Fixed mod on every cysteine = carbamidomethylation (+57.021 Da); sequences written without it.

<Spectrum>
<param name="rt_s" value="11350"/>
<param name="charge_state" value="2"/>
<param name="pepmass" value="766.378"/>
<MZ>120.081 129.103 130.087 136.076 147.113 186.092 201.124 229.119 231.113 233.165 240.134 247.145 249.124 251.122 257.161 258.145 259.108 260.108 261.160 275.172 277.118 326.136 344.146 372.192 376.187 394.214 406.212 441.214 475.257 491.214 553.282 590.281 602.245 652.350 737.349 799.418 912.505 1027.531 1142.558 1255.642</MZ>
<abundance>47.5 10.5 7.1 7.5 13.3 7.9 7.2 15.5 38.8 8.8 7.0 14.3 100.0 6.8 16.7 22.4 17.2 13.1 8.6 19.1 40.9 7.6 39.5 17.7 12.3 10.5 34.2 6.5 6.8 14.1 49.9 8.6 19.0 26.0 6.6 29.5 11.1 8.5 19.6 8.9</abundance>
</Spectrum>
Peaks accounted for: {"249.124": "a2", "553.282": "y4", "120.081": "immonium F", "277.118": "b2", "344.146": "int LDD", "406.212": "y3", "799.418": "y6", "652.350": "y5", "258.145": "y2-NH3", "1142.558": "y9", "275.172": "y2", "602.245": "b5-H2O", "372.192": "b3-H2O", "259.108": "b2-H2O", "257.161": "y2-H2O", "229.119": "int LD", "247.145": "int FV", "491.214": "int FLDD", "147.113": "y1", "260.108": "int MQ", "376.187": "int FLD", "912.505": "y7", "394.214": "int FVF", "129.103": "y1-H2O", "1255.642": "y10", "233.165": "int FL-CO", "261.160": "int FL", "1027.531": "y8", "201.124": "int LD-CO", "130.087": "y1-NH3", "475.257": "int DLFV"}
Peptide: EFLDDLFVFMQK (confidence 99%)
Molecular formula: C73H106N14O20S; Cleavages seen: 10 of 11; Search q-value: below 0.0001; Observed mass: 1530.741 Da

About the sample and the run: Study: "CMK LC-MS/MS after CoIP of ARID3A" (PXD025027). The biological source of the sample is Homo sapiens. Co-immunoprecipitation of endogenous ARID3A with antibody on Protein G Dynabeads after nuclear extraction; FASP trypsin digestion; nano-LC on a µPAC C18 column with a 180 min gradient; Q Exactive data-dependent HCD top-10. Recorded for this sample: strain: CMK; health: myeloid leukemia of Down syndrome (cell line); extract: anti-ARID3A pull-down. The peptides come from proteins digested with trypsin. Peptides were fragmented with HCD and the spectra were recorded on Q Exactive HF.